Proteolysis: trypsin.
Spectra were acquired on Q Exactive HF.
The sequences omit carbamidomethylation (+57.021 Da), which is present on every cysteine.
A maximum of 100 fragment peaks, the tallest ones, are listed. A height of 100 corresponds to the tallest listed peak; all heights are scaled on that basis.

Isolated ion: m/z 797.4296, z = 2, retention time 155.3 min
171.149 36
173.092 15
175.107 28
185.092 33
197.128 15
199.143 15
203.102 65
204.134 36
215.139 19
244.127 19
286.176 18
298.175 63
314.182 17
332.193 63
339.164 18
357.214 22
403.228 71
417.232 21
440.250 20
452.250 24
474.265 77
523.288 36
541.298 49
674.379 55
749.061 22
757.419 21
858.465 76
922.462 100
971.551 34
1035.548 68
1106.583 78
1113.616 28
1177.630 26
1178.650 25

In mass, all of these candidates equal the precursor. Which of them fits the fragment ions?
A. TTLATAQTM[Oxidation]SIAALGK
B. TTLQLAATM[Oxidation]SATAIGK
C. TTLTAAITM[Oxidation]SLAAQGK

C.

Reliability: high, 99%
Ions assigned: 173.092: int. TA, 175.107: a2, 185.092: b2-H2O, 197.128: int. TL-H2O, 203.102: b2, 204.134: y2, 215.139: int. TL, 244.127: int. TAA, 286.176: int. LTA, 298.175: b3-H2O, 314.182: y3-H2O, 332.193: y3, 357.214: int. LTAA, 403.228: y4, 417.232: b4, 474.265: y5, 541.298: b6-H2O, 674.379: y7, 757.419: y8-CH4SO, 858.465: y9-CH4SO, 922.462: y9, 971.551: y10-CH4SO, 1035.548: y10, 1106.583: y11, 1113.616: y12-CH4SO, 1177.630: y12